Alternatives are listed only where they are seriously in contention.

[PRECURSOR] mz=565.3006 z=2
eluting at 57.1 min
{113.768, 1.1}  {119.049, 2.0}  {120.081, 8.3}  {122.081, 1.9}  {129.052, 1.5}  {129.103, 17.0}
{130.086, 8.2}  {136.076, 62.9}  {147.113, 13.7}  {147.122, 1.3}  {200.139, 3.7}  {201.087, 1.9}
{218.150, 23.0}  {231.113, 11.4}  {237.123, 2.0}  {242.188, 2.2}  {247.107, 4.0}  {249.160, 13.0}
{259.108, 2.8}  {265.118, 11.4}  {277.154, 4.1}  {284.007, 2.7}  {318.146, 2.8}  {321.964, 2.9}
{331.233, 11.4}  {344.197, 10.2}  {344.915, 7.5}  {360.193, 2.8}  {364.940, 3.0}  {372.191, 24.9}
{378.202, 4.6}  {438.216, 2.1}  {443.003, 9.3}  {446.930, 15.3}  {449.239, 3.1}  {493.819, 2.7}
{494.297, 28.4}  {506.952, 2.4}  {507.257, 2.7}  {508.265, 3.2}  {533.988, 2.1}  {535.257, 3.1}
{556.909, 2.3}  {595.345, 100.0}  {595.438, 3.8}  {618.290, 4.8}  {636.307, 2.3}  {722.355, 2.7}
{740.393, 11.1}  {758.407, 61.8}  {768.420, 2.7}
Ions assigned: 147.11 [y1 +K], 218.15 [y2 +A], 331.23 [y3 +I], 494.30 [y4 +Y], 595.35 [y5 +T], 758.41 [y6 +Y], 259.11 [b2 +(pyro)-QF], 372.19 [b3 +L], 535.26 [b4 +Y], 636.31 [b5 +T], 129.10 [y1-H2O], 130.09 [y1-NH3], 200.14 [y2-H2O], 740.39 [y6-H2O], 618.29 [b5-H2O], 231.11 [a2], 344.20 [a3], 507.26 [a4], 237.12 [internal-YT-CO], 247.11 [internal-YT-H2O], 249.16 [internal-LY-CO], 265.12 [internal-YT], 277.15 [internal-LY], 360.19 [internal-LYT-H2O], 378.20 [internal-LYT], 449.24 [internal-TYIA], 120.08 [F immonium], 136.08 [Y immonium]
First choice: (pyro)-QFLYTYIAK
Estimated probability: 99%
Formula: C57H80N10O14
Calculated mass: 1128.5855 Da
Precursor mass error: +1.0 ppm
From protein: Ropporin-1A (ROPN1, Q9HAT0)
Position in protein: 162-170
Protein's organism: Homo sapiens
Precursor neutral mass: 1128.587 Da

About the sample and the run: Species: Homo sapiens. Dissociation method: HCD.